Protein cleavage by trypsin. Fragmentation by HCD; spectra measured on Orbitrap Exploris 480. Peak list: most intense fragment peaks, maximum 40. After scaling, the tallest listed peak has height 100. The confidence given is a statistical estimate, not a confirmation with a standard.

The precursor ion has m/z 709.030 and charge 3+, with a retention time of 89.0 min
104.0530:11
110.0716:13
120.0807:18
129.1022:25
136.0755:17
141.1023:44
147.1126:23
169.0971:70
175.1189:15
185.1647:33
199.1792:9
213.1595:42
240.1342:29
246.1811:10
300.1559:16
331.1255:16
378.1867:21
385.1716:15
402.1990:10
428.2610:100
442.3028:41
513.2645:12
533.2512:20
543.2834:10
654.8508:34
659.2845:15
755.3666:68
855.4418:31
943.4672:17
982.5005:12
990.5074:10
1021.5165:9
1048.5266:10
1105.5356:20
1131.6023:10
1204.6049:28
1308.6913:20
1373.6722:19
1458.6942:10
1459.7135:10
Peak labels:
  120.0807 imm(F)
  141.1023 a2
  169.0971 b2
  175.1189 y1
  240.1342 b3
  378.1867 y7++
  385.1716 int. APSE
  428.2610 y4
  513.2645 int. PSEAK
  543.2834 y5
  755.3666 y7
  943.4672 y18++
  982.5005 y10
  1373.6722 y13
Top candidate: APAPSEAKPFFGGLPDDPGVR
Posterior probability: 90%
Monoisotopic mass: 2124.0640 Da | Share of listed intensity explained: 48% | Bonds covered: 8 of 20 | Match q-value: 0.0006 | Order taken from the database: A1-P2, P4-K8, P9-F11, G12-L14, P15-D16, P18-V20